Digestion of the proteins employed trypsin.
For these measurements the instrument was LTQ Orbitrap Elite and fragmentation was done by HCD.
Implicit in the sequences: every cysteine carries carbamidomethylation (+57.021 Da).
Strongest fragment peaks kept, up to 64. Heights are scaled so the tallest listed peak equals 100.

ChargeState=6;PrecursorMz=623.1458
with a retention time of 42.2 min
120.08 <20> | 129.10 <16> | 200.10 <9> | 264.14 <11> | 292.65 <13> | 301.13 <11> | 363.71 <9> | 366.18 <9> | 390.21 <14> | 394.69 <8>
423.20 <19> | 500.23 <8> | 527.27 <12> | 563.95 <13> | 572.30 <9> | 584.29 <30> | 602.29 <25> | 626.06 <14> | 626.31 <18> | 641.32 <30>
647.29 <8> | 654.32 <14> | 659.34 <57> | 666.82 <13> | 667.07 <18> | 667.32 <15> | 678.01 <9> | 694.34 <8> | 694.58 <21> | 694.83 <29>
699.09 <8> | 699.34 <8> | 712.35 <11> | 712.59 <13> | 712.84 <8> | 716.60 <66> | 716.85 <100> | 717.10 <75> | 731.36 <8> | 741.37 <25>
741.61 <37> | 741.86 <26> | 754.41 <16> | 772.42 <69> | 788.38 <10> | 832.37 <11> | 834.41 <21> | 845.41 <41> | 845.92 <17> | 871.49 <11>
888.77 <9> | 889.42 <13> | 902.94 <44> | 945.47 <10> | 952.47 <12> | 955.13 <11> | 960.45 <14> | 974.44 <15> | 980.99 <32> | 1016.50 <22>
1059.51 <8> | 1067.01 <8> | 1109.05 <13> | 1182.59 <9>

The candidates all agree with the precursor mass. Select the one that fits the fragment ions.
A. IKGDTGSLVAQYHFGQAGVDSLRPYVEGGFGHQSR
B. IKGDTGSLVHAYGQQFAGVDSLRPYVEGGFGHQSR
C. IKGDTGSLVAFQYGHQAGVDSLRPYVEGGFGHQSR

A fits best. Totals of matched b and y ions: 29 for A, 26 for B and 26 for C.

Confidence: 99%
Interpreted peaks:
120.08	imm(F)
200.10	internal-AQ
264.14	y4^2
292.65	y5^2
301.13	internal-YH
366.18	y6^2
390.21	y3
394.69	y7^2
423.20	y8^2
500.23	internal-AQYH
527.27	y4
563.95	y15^3
572.30	b6
584.29	y5
602.29	y16^3
641.32	b7-18
654.32	y18^3
659.34	b7
667.32	y12^2
678.01	y19^3
731.36	y6
754.41	b8-18
772.42	b8
788.38	y7
834.41	y23^3
871.49	b9
888.77	y24^3
902.94	y16^2
952.47	y17^2
955.13	y26^3
974.44	y9
980.99	y18^2
1016.50	y19^2
1109.05	y21^2
1182.59	y22^2